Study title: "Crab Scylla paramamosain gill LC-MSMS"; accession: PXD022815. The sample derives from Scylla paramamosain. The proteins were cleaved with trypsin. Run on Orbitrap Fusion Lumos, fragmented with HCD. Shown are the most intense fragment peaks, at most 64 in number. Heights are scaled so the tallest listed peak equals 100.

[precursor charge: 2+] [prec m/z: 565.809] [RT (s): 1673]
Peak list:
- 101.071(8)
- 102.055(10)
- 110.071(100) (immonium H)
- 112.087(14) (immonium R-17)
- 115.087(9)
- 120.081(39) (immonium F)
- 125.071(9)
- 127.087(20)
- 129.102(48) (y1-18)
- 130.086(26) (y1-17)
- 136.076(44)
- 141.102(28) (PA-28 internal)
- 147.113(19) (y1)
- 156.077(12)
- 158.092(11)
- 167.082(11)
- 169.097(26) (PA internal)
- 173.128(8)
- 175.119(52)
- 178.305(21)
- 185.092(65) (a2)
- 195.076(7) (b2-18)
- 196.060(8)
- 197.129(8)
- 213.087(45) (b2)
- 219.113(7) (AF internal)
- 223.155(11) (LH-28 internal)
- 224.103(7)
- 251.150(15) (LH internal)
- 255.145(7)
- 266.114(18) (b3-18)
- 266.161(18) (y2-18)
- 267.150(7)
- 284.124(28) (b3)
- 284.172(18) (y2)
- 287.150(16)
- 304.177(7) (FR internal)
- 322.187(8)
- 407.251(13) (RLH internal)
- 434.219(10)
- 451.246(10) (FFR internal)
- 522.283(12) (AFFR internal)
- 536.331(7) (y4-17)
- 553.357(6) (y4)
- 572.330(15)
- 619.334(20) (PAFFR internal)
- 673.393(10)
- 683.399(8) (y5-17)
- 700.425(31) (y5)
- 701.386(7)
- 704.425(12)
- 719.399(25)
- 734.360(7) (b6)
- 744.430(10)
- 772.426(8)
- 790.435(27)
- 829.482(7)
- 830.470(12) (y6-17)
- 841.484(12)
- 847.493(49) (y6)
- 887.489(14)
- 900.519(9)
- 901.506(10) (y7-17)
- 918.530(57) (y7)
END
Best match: DPAFFRLHK
Reliability: 99%
Mods: none
Monoisotopic mass: 1129.6033 Da
Share of listed intensity explained: 64%
Bonds covered: 7 of 8
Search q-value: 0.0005